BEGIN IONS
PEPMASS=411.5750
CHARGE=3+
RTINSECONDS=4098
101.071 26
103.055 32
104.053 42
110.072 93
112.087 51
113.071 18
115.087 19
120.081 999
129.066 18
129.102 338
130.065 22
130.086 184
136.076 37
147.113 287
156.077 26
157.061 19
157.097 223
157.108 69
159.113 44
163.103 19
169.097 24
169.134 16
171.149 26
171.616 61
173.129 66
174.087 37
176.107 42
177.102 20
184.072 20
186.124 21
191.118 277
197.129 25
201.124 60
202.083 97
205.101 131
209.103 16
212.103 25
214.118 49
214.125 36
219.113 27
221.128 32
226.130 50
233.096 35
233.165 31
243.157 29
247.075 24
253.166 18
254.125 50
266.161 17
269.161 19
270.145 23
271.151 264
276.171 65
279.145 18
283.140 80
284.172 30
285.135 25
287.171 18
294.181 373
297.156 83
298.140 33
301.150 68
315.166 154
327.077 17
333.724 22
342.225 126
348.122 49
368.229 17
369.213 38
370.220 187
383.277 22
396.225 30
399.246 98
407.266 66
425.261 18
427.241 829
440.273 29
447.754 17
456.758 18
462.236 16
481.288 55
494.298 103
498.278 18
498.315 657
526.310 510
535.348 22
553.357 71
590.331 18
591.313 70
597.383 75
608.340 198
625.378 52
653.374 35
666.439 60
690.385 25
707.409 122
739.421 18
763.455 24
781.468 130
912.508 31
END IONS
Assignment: RNVGVVNSLFK [99%]
Mods: none | Molecular formula: C55H93N17O15 | Precursor error: -0.4 ppm | Share of listed intensity explained: 75% | Backbone bonds with an ion: 9 of 10 | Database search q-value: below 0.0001 | Neutral mass: 1231.703 Da
Fragment ions:
112.087: imm R-NH3
120.081: imm F
129.102: y(1)-H2O
130.086: y(1)-NH3
147.113: y(1)
157.097: internal VG
173.129: internal SL-CO
174.087: internal NS-CO
177.102: b(3)-NH3^2+
184.072: internal NS-H2O
186.124: internal NV-CO
201.124: internal SL
202.083: internal NS
214.118: internal NV
214.125: b(4)^2+
243.157: a(2)
254.125: b(2)-NH3
271.151: b(2)
276.171: y(2)-H2O
283.140: internal VNS-H2O
294.181: y(2)
297.156: internal NSL-H2O
301.150: internal VNS
315.166: internal NSL
342.225: a(3)
370.220: b(3)
399.246: a(4)
407.266: y(3)
427.241: b(4)
462.236: internal NSLF
494.298: y(4)
498.315: a(5)
526.310: b(5)
590.331: y(5)-H2O
591.313: y(5)-NH3
597.383: a(6)
608.340: y(5)
625.378: b(6)
690.385: y(6)-NH3
707.409: y(6)
739.421: b(7)

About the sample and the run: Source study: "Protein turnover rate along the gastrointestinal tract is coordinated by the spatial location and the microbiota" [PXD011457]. organism=Mus musculus. The sample: fraction: SAX fraction pH 11. The proteins had been digested by trypsin. MS/MS fragmentation: HCD.